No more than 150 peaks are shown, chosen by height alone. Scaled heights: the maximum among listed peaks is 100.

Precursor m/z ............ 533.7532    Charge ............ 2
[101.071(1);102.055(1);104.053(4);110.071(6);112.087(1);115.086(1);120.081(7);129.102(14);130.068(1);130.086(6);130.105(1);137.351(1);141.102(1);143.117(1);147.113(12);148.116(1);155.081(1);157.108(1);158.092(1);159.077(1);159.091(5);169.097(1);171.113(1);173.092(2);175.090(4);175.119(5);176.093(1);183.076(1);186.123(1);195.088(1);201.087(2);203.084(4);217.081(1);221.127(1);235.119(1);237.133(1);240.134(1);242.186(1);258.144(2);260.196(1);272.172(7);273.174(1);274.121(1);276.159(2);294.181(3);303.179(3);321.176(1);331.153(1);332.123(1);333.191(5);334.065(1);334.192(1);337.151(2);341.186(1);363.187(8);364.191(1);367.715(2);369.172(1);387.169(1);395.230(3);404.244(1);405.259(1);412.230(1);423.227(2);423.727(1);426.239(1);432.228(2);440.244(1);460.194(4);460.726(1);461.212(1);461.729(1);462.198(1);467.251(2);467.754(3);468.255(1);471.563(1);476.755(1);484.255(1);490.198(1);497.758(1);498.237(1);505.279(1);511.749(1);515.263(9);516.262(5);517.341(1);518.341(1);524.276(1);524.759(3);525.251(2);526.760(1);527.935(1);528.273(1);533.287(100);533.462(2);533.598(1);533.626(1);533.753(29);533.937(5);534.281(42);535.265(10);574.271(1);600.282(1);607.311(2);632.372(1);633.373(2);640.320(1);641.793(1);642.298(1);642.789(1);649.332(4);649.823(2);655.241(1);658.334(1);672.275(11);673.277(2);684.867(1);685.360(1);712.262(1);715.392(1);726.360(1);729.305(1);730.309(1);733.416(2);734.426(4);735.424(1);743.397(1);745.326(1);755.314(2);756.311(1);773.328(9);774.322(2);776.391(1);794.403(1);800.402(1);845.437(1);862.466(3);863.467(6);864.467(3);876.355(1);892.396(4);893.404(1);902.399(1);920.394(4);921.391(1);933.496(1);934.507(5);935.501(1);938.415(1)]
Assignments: 147.113 is y1; 294.181 is y2; 395.230 is y3; 607.311 is y5; 331.153 is b2; 460.194 is b3; 672.275 is b5; 773.328 is b6; 387.169 is b6 2+; 920.394 is b7; 129.102 is y1-H2O; 130.086 is y1-NH3; 892.396 is y7-H2O; 655.241 is b5-NH3; 755.314 is b6-H2O; 902.399 is b7-H2O; 745.326 is a6; 533.753 is p 2+; 102.055 is imm. E; 112.087 is imm. R-NH3; 120.081 is imm. F; 130.105 is y1-H2O isotope; 148.116 is y1 isotope; 673.277 is b5 isotope; 756.311 is b6-H2O isotope; 893.404 is y7-H2O isotope; 921.391 is b7 isotope
Leading candidate: RC[Propionamide]EPDTFK [tentative, 40%]; else something else [tentative, 60%]
Precursor neutral mass: 1065.492 Da

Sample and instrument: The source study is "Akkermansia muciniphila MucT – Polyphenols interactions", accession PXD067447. Sample species: Akkermansia muciniphila ATCC BAA-835. Sample details: strain: MucT (ATCC BAA-835); material: cells; medium: basal medium; treatment: vehicle control; time: 21 h. Digestion protease: trypsin. Acquisition: HCD on Orbitrap Exploris 480.